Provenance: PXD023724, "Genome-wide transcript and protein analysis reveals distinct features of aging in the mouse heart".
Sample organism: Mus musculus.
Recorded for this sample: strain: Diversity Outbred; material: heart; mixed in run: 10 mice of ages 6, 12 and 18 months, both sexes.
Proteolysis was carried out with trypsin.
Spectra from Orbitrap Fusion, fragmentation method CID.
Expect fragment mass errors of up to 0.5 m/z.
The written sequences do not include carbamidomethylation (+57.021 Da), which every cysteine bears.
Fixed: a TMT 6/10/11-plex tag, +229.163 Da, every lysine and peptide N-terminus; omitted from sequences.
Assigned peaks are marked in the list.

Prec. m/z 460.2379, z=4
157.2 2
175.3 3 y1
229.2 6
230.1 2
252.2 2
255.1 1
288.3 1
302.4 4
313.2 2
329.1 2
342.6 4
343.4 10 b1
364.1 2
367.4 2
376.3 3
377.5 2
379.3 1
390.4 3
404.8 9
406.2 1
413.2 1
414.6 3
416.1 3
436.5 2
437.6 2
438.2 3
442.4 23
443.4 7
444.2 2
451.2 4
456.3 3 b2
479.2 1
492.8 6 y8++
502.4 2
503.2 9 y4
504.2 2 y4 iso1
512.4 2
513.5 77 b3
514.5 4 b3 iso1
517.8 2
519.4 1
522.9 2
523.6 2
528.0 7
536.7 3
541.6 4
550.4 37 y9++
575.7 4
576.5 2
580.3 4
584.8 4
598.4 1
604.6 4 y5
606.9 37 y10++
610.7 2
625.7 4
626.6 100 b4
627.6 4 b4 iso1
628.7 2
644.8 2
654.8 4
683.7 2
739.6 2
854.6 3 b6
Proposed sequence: LLGILDVENTPCAR with a calcium ion in place of two protons (+37.947 Da); the site is not settled [90%]
From protein: Cytochrome c oxidase assembly protein COX20, mitochondrial (Cox20, Q9D7J4) | Position in protein: 17-30 | Protein's organism: Mus musculus | Observed mass: 1836.922 Da